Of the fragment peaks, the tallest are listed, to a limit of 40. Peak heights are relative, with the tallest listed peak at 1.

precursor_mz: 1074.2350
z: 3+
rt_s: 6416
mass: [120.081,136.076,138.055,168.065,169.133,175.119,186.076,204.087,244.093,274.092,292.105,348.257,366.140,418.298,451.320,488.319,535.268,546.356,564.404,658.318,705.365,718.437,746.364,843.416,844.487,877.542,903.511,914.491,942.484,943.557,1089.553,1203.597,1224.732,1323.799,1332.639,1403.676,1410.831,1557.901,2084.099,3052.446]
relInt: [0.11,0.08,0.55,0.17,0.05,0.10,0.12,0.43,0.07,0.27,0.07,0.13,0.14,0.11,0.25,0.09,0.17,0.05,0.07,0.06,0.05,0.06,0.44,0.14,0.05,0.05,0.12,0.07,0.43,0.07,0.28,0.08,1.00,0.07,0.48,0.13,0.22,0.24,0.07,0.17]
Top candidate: (tmtpro)-DDPNPVFNEAM(ox)IFSVPAIVLQDLSLR (firm, 99%)
Explained intensity: 59%
Backbone bonds with an ion: 16 of 25
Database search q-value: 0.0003
Protein: Synaptotagmin-12 (Syt12, P97610)
Order taken from the database: D1-D2, P3-N4, M11-I12, P16-I18, L20-D22, L23-L25
Peak identities:
| m/z | ion |
|---|---|
| 175.119 | y1 |
| 488.319 | y4 |
| 844.487 | y7 |
| 943.557 | y8 |
| 1224.732 | y11 |
| 1323.799 | y12 |
| 1410.831 | y13 |
| 1557.901 | y14 |
| 535.268 | b2 |
| 746.364 | b4 |
| 843.416 | b5 |
| 942.484 | b6 |
| 1089.553 | b7 |
| 1203.597 | b8 |
| 1332.639 | b9 |
| 1403.676 | b10 |
| 914.491 | a6 |
| 244.093 | int. NE |
| 658.318 | int. PVFNEA |
| 120.081 | immonium F |

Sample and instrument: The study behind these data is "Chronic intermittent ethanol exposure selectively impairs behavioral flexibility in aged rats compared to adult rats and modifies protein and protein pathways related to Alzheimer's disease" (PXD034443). Organism(s): Rattus norvegicus. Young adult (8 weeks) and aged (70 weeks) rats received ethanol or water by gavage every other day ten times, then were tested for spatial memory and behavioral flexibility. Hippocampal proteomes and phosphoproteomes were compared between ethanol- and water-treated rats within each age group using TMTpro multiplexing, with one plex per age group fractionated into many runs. Conditions of this sample: material: hippocampus; time: aged (70 weeks old at start); tmt mix: ethanol gavage and water gavage rats; fraction: 17. Peptides were generated by digestion with trypsin. Measured on Q Exactive HF.